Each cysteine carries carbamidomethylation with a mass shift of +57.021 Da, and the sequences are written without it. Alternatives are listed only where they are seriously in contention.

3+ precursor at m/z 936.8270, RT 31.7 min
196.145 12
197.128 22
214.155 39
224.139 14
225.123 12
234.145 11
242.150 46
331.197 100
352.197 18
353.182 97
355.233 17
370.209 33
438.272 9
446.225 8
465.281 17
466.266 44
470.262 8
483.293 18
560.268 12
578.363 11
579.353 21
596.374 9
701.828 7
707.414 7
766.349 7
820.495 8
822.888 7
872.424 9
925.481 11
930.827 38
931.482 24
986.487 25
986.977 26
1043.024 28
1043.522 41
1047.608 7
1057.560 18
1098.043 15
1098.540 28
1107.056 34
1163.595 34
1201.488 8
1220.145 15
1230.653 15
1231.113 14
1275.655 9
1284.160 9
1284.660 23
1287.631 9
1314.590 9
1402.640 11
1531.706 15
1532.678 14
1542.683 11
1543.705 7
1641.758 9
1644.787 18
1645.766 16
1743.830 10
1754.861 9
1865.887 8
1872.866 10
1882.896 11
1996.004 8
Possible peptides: {"QLQLIQLVEVLEDDDERLVNDPSK": "99%"}
Modified residues: none
Molecular formula: C121H202N32O44
Theoretical neutral mass: 2807.4553 Da
Mass error: +1.4 ppm
Share of listed intensity explained: 82%
Bond coverage: 17 of 23
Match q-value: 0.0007
Protein: Transcription termination/antitermination protein NusA (nusA, Q9ZJA6)
Species: Helicobacter pylori
Observed mass: 2807.459 Da
Peaks accounted for:
  331.197 y_3
  353.182 b_3-NH3
  242.150 b_2
  466.266 b_4-NH3
  1043.522 y_18^2+ isotope
  214.155 a_2
  930.827 precursor-H2O^3+
  1107.056 y_19^2+
  1163.595 y_20^2+
  370.209 b_3
  1098.540 y_19-NH3^2+
  1043.024 y_18^2+
  986.487 y_17^2+
  1284.660 y_22^2+ isotope
  579.353 b_5-NH3
  483.293 b_4
  1057.560 y_9
  352.197 b_3-H2O
  1644.787 y_14
  465.281 b_4-H2O
  355.233 LQL internal
  1098.043 y_19-H2O^2+
  1531.706 y_13
  1220.145 y_21^2+
  1230.653 b_21-H2O^2+
  224.139 b_2-H2O
  1231.113 b_21-NH3^2+
  225.123 b_2-NH3
  560.268 y_5
  578.363 b_5-H2O
  234.145 y_2
  1402.640 y_12
  1743.830 y_15
  1872.866 y_16
  1275.655 y_22-NH3^2+
  1284.160 y_22^2+
  596.374 b_5
  872.424 y_15^2+
  1287.631 y_11
  820.495 b_7-NH3
  446.225 y_4
  470.262 QLVE internal
  822.888 y_14^2+
  1047.608 b_9-H2O
  707.414 b_6-NH3
  701.828 y_12^2+
  766.349 y_13^2+

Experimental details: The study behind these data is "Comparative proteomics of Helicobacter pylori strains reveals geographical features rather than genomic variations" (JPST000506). Digestion protease: trypsin.